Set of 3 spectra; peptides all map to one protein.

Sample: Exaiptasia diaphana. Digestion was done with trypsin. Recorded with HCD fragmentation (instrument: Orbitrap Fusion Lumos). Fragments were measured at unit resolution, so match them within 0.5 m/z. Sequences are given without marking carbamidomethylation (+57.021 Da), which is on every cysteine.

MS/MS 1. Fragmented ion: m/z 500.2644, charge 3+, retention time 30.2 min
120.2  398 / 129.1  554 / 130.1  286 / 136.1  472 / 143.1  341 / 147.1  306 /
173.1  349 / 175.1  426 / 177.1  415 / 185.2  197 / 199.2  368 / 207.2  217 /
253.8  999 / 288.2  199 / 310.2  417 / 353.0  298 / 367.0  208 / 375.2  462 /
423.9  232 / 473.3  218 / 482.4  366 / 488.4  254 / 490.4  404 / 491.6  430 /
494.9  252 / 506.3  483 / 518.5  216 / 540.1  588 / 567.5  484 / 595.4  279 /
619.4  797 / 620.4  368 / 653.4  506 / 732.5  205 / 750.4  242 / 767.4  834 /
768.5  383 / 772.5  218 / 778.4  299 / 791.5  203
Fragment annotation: 175.1 [y1], 288.2 [y2], 375.2 [y3], 490.4 [y4], 653.4 [y5], 767.4 [y6], 506.3 [b4], 253.8 [b4^2+], 619.4 [b5], 310.2 [b5^2+], 732.5 [b6], 367.0 [b6^2+], 423.9 [b7^2+], 473.3 [y4-17], 750.4 [y6-17], 488.4 [y8-18^2+ or b4-18], 136.1 [Y immonium], 620.4 [b5 13C], 768.5 [y6 13C]
Peptide matches:
1) HRPDLINYDSLR - 99%

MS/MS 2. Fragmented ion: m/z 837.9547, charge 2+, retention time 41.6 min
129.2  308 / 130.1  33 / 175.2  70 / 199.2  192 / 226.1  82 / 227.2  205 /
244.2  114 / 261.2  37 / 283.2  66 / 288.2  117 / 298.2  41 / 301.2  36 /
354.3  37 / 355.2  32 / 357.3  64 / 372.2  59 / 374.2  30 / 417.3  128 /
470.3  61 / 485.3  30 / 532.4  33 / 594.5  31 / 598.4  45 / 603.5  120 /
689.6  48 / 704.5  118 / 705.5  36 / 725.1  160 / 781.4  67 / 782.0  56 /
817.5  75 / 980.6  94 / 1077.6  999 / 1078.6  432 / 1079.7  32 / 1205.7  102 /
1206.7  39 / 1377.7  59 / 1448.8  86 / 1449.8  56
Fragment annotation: 175.2 [y1], 288.2 [y2], 417.3 [y3], 532.4 [y4], 704.5 [y6], 817.5 [y7], 980.6 [y8], 1077.6 [y9], 1205.7 [y10], 1377.7 [y12], 689.6 [y12^2+], 1448.8 [y13], 725.1 [y13^2+], 781.4 [y14^2+], 227.2 [b2], 298.2 [b3], 470.3 [b5], 598.4 [b6], 594.5 [y10-18^2+], 199.2 [a2], 603.5 [y10^2+ or y5], 705.5 [y6 13C], 1078.6 [y9 13C], 1206.7 [y10 13C], 1449.8 [y13 13C]
Peptide matches:
1) ILAGDKPYITADELR - 99%

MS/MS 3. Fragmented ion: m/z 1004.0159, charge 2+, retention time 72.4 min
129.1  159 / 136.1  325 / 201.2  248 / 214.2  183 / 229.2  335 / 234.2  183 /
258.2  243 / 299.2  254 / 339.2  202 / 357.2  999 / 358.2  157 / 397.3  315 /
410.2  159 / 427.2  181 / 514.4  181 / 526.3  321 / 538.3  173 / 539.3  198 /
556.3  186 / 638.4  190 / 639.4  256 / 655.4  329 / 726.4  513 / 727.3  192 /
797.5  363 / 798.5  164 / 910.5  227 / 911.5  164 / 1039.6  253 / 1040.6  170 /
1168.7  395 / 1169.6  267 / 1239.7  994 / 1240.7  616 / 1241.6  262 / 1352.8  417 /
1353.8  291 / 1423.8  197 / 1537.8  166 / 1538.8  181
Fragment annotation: 234.2 [y2], 397.3 [y3], 526.3 [y4], 639.4 [y5], 726.4 [y6], 797.5 [y7], 910.5 [y8], 1039.6 [y9], 1168.7 [y10], 1239.7 [y11], 1352.8 [y12], 1423.8 [y13], 1537.8 [y14], 229.2 [b2], 357.2 [b3], 655.4 [b6], 129.1 [y1-18], 339.2 [b3-18], 638.4 [b6-17], 201.2 [a2], 556.3 [a5], 136.1 [Y immonium], 358.2 [b3 13C], 727.3 [y6 13C], 798.5 [y7 13C], 911.5 [y8 13C], 1040.6 [y9 13C], 1169.6 [y10 13C], 1240.7 [y11 13C], 1353.8 [y12 13C], 1538.8 [y14 13C]
Peptide matches:
1) VEQINAIAEELASLEYSK - 99%

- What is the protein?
  Uncharacterized protein (A0A913WUE9).

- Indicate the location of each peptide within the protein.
  HRPDLINYDSLR (182-193), VEQINAIAEELASLEYSK (447-464), ILAGDKPYITADELR (824-838).

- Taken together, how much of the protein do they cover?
  45 of 881 residues covered (5%).